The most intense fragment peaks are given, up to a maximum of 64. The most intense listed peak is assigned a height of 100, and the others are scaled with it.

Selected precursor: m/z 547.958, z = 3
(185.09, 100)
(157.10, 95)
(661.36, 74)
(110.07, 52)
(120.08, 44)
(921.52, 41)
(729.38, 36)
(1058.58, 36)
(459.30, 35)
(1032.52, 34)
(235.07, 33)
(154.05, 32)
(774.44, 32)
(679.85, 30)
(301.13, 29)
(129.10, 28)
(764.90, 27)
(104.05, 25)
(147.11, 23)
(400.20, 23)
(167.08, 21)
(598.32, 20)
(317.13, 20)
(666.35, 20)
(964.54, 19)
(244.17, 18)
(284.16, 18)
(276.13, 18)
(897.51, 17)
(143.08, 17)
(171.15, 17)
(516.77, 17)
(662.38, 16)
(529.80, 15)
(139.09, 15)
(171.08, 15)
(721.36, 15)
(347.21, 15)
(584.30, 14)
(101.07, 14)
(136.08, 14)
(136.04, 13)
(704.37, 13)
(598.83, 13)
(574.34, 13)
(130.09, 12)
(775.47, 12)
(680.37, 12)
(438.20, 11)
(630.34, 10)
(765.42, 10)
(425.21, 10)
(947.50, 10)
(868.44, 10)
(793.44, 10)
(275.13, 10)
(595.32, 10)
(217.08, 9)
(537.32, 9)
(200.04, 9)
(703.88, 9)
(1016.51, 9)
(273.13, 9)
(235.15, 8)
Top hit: [Acetyl]-AAVYHHFISDGVRK
How sure: very high
Calculated monoisotopic mass: 1640.8423 Da | Explained intensity: 57% | Bond coverage: 10 of 13 | From protein: Complement C3 (C3, P01024) | Precursor neutral mass: 1640.852 Da | Residues whose order the peaks leave open: S9-D10, G11-R13
Peak assignments: 110.07 -> imm. H, 120.08 -> imm. F, 129.10 -> y(1)-18, 130.09 -> y(1)-17, 136.08 -> imm. Y, 147.11 -> y(1), 157.10 -> a(2), 167.08 -> b(2)-18, 185.09 -> b(2), 273.13 -> internal YH-28, 275.13 -> internal HH, 284.16 -> b(3), 301.13 -> internal YH, 400.20 -> internal VYH, 459.30 -> y(4), 598.32 -> y(10)(2+), 661.36 -> y(6), 679.85 -> y(11)(2+), 729.38 -> y(12)(2+), 764.90 -> y(13)(2+), 774.44 -> y(7), 921.52 -> y(8), 1058.58 -> y(9)

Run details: The sample material stems from Homo sapiens. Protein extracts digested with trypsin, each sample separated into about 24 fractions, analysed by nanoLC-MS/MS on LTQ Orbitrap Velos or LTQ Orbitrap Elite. The proteins were cleaved with trypsin. MS2 fragmentation method: HCD.